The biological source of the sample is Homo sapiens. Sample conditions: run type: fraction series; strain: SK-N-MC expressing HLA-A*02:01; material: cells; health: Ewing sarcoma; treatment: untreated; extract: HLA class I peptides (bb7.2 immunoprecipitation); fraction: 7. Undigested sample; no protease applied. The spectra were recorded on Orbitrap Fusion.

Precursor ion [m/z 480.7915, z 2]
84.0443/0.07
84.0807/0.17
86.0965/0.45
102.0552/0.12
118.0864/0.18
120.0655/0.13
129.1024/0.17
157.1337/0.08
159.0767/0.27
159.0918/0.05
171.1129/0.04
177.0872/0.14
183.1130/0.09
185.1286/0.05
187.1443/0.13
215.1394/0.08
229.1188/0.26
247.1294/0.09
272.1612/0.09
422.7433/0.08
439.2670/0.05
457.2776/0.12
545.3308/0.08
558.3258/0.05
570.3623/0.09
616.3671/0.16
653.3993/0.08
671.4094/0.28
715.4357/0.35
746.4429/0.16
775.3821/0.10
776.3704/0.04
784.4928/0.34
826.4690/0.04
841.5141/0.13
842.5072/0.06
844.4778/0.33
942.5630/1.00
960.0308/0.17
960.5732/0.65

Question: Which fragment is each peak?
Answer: immonium K-NH3 84.08 | immonium L/I 86.10 | y1-H2O 102.06 | y1 120.07 | y2-H2O 159.08 | y2 177.09 | a2 187.14 | b2 215.14 | y3-H2O 272.16 | b5-H2O 439.27 | b5 457.28 | b6 558.33 | b7-H2O 653.40 | b7 671.41 | y8 746.44 | b8 784.49 | b9 841.51 | y9-NH3 842.51 | precursor 960.57

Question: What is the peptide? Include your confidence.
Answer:
- TLKGGTILGT: 0.99

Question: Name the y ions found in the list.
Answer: y1, y2 and y8.

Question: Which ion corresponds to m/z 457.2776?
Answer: The ion observed at m/z 457.2776 is b5. It represents the first 5 residues (TLKGG), charge 1+.

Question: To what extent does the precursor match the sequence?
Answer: +3.4 ppm, based on a calculated m/z of 480.7898.

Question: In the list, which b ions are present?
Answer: b2, b5, b6, b7, b8 and b9.